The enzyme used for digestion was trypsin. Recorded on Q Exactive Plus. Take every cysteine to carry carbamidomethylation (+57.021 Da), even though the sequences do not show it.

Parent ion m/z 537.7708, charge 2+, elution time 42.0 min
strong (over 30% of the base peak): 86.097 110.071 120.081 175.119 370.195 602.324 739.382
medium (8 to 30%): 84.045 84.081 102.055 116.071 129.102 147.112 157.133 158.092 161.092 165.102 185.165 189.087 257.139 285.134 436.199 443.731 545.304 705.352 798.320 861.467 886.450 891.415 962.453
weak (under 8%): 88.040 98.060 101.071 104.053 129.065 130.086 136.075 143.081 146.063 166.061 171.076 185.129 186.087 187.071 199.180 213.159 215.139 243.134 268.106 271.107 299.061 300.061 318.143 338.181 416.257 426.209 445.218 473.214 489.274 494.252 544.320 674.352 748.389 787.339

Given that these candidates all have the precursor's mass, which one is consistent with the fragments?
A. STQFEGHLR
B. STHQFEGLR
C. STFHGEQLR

STFHGEQLR, listed as C. Matched ions (b and y): 6 for A, 6 for B and 12 for C.

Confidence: 99%
Interpreted peaks:
175.119 → y1
416.257 → y3
545.304 → y4
602.324 → y5
739.382 → y6
370.195 → y6^2+
886.450 → y7
443.731 → y7^2+
494.252 → y8^2+
189.087 → b2
473.214 → b4
787.339 → b7
158.092 → y1-NH3
171.076 → b2-H2O
318.143 → b3-H2O
161.092 → a2
445.218 → a4
187.071 → int GE
257.139 → int FH-CO
285.134 → int FH
84.045 → imm E-H2O
86.097 → imm L/I
101.071 → imm Q
102.055 → imm E
110.071 → imm H
120.081 → imm F
Probably mixed in: LAGESESNLR [z=2] - b2 185.129, y4 489.274, y6 705.352, y8 891.415, y9 962.453